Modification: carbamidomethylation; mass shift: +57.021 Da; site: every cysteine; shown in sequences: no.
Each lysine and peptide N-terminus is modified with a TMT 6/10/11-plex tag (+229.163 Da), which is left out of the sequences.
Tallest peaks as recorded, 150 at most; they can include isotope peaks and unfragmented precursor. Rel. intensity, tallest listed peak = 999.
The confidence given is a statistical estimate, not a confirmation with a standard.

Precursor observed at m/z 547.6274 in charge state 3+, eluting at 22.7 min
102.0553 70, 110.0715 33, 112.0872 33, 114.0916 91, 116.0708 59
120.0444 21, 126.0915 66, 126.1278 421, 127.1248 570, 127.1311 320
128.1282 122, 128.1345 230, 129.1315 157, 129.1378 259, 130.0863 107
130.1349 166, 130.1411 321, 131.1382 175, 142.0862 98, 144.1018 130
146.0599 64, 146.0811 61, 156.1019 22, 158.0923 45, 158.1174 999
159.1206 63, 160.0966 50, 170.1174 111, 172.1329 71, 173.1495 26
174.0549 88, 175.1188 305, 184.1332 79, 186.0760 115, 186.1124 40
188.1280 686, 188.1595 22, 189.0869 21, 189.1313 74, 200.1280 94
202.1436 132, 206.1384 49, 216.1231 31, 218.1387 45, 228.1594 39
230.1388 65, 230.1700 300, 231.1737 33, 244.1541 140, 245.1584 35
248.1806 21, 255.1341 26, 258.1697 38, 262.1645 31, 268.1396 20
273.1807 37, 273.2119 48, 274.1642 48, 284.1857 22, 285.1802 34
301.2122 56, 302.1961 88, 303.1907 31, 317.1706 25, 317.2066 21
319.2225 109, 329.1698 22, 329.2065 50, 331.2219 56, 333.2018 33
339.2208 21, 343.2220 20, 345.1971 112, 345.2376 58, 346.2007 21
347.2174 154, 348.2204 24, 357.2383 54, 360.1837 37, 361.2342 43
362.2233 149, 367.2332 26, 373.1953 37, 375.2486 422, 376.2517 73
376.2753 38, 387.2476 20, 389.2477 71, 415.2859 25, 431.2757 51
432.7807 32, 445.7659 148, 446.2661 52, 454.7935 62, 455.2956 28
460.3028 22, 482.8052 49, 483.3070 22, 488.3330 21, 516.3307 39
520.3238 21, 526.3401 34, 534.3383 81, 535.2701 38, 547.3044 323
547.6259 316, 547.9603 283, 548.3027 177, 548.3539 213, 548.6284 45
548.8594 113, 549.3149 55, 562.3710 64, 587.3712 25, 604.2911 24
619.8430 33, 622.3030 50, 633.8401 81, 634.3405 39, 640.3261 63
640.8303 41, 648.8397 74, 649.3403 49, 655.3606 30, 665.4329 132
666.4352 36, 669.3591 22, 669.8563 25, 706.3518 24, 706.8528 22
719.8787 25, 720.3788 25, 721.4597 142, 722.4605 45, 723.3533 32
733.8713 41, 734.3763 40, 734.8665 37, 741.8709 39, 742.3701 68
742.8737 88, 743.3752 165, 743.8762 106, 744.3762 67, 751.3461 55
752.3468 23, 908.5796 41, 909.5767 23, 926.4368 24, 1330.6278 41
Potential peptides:
1. DW[Trp->Kynurenin]SETGKAER [0.40]
Assignments: E immonium 102.0553, R-NH3 immonium 112.0872, reporter ion 126.1278, reporter ion 127.1248, reporter ion 127.1311, reporter ion 128.1282, reporter ion 128.1345, reporter ion 129.1315, reporter ion 129.1378, reporter ion 130.1349, reporter ion 130.1411, reporter ion 131.1382, y1-NH3 158.0923, y1 175.1188, whole tag 230.1700, whole tag iso1 231.1737, b1 345.1971, b1 iso1 346.2007, y6 2+ 445.7659, y6 2+ iso1 446.2661, b2 535.2701, precursor 3+ 547.6259, precursor 3+ iso1 547.9603, b3-H2O 604.2911, b3 622.3030, b7 2+ 633.8401, b7 2+ iso1 634.3405, y9-NH3 2+ 640.3261, y9-NH3 2+ iso1 640.8303, y9 2+ 648.8397, y9 2+ iso1 649.3403, b8 2+ 669.3591, b8 2+ iso1 669.8563, a4 723.3533, b4 751.3461, b4 iso1 752.3468

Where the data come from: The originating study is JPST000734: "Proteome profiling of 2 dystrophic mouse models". The sample is from Mus musculus. Sample conditions: strain: C57BL/6 background; material: tibialis anterior muscle; health: mixed: healthy and Duchenne muscular dystrophy models; multiplexed genotypes: wild type, mdx, mdx52 (3 mice each); fraction: IEF fraction 57. Protease used: trypsin. Recorded with HCD fragmentation (instrument: Q Exactive).